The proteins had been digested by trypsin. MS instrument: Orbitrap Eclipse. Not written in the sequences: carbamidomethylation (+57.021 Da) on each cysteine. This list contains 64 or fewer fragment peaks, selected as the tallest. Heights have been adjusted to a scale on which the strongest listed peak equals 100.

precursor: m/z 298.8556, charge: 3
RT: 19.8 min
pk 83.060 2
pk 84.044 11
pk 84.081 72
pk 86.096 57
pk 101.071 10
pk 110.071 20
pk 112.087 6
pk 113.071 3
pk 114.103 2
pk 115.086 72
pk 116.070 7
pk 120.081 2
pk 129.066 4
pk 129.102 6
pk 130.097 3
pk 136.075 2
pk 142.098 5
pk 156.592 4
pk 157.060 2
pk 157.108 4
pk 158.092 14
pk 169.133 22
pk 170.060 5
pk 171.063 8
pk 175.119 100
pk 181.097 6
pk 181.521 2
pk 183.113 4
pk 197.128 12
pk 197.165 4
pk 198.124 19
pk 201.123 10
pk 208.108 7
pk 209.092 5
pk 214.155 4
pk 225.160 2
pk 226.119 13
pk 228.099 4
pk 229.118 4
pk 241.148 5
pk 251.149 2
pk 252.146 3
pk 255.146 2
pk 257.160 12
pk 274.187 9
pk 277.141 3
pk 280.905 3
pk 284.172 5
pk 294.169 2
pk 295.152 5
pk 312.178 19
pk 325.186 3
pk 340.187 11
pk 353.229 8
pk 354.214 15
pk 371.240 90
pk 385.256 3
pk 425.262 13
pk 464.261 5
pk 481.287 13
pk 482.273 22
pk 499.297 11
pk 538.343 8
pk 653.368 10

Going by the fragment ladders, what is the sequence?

Precursor record: m/z 298.8556 | charge 3+ | neutral mass 893.545 Da.

y series, read from the C-terminus, starting from water plus a proton (19.018):
y1 175.119: +156.101 = R
y2 312.178: +137.059 = H
y3 425.262: +113.084 = L/I
y4 538.343: +113.081 = L/I
y5 653.368: +115.025 = D
Delta mass, final y ion to intact peptide (MH+): 241.18 = a gap consistent with K + L/I

Combined: {241.18}DLLHR. These steps give only the mass of each gap. I and L are not distinguished.

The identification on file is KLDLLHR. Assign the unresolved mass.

241.18 = KL (calculated 241.179)
Calculated mass 893.545 Da; observed 893.545 Da.

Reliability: 0.99
Fragment ions: 175.119 y1+, 312.178 y2+, 156.592 y2++, 425.262 y3+, 538.343 y4+, 653.368 y5+, 157.108 y1-H2O+, 158.092 y1-NH3+, 294.169 y2-H2O+, 295.152 y2-NH3+, 225.160 b2-NH3+, 340.187 b3-NH3+, 84.081 imm. K-NH3, 86.096 imm. L/I, 110.071 imm. H, 112.087 imm. R-NH3